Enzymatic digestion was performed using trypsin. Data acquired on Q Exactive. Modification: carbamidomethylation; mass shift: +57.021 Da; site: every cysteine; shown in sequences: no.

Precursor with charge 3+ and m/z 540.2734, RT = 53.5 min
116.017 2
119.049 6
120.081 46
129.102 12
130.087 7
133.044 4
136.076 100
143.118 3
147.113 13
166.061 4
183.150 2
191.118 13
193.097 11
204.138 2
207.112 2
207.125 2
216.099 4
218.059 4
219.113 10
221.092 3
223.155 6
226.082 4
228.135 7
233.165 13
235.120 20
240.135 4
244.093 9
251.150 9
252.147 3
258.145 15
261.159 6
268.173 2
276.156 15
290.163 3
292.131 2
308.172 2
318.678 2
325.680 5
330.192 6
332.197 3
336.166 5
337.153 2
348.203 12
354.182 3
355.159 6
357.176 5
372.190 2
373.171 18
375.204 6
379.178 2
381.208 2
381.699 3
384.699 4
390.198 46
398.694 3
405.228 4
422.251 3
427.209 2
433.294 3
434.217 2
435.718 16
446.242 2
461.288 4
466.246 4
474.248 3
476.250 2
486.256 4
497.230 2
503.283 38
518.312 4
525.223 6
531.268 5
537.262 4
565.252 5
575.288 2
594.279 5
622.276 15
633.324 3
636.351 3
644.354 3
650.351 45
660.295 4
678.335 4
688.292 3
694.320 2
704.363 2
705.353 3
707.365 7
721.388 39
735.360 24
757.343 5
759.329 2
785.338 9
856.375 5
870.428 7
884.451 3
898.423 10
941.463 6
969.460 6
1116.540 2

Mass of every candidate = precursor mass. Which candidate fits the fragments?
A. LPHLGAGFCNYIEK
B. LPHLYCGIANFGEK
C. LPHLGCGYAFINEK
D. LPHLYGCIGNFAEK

Final answer: C, LPHLGCGYAFINEK. Matched b and y ions by option: 5 for A, 5 for B, 16 for C and 4 for D.

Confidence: 0.99
Matched peaks: [(147.113, "y1"), (276.156, "y2"), (390.198, "y3"), (503.283, "y4"), (252.147, "y4 2+"), (650.351, "y5"), (325.680, "y5 2+"), (721.388, "y6"), (884.451, "y7"), (348.203, "b3"), (461.288, "b4"), (518.312, "b5"), (678.335, "b6"), (735.360, "b7"), (898.423, "b8"), (969.460, "b9"), (129.102, "y1-H2O"), (130.087, "y1-NH3"), (258.145, "y2-H2O"), (372.190, "y3-H2O"), (373.171, "y3-NH3"), (486.256, "y4-NH3"), (633.324, "y5-NH3"), (704.363, "y6-NH3"), (434.217, "y7-NH3 2+"), (330.192, "b3-H2O"), (183.150, "a2"), (433.294, "a4"), (707.365, "a7"), (870.428, "a8"), (941.463, "a9"), (191.118, "internal AF-CO"), (193.097, "internal GY-CO"), (207.125, "internal PH-CO"), (216.099, "internal NE-CO"), (218.059, "internal GC"), (219.113, "internal AF"), (221.092, "internal GY"), (223.155, "internal HL-CO"), (226.082, "internal NE-H2O"), (228.135, "internal IN"), (233.165, "internal FI-CO"), (235.120, "internal PH"), (244.093, "internal NE"), (251.150, "internal HL"), (261.159, "internal FI"), (292.131, "internal GYA"), (308.172, "internal HLG"), (332.197, "internal AFI"), (357.176, "internal INE"), (375.204, "internal FIN"), (405.228, "internal PHLG"), (446.242, "internal AFIN"), (565.252, "internal PHLGC"), (622.276, "internal PHLGCG"), (120.081, "imm F"), (133.044, "imm C(cam)"), (136.076, "imm Y")]